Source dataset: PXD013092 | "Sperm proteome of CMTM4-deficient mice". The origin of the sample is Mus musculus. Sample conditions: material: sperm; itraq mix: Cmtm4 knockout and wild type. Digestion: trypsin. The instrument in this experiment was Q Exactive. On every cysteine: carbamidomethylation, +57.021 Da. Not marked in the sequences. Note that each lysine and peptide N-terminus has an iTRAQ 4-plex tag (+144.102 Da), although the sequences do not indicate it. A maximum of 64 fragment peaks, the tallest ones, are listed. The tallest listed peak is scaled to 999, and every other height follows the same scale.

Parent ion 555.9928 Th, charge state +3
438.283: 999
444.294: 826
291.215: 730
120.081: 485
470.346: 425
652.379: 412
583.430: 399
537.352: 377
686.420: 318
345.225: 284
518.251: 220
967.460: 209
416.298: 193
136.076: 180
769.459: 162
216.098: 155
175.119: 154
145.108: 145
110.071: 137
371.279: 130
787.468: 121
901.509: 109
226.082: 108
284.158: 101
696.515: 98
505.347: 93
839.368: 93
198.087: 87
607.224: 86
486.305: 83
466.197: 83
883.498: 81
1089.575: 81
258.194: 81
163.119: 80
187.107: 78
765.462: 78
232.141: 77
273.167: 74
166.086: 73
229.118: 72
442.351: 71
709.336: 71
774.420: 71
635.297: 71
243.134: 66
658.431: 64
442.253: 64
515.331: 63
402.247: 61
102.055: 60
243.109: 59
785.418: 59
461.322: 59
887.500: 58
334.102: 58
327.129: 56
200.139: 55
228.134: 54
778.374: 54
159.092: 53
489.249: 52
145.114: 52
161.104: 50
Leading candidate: SLVLETNLDVFK, 99%
Precursor error: -1.6 ppm
Backbone bonds with an ion: 10 of 11
Neutral mass: 1664.957 Da
Residues whose order the peaks leave open: L4-E5
Fragment annotation: 102.055 [imm. E]; 120.081 [imm. F]; 145.108 [tag ion]; 198.087 [internal TN-H2O]; 200.139 [internal NL-CO]; 216.098 [internal TN]; 228.134 [internal NL]; 229.118 [internal LD]; 232.141 [b1]; 243.134 [internal LE]; 291.215 [y1]; 345.225 [b2]; 416.298 [a3]; 438.283 [y2]; 444.294 [b3]; 537.352 [y3]; 652.379 [y4]; 686.420 [b5]; 765.462 [y5]; 769.459 [b6-H2O]; 787.468 [b6]; 883.498 [b7-H2O]; 901.509 [b7]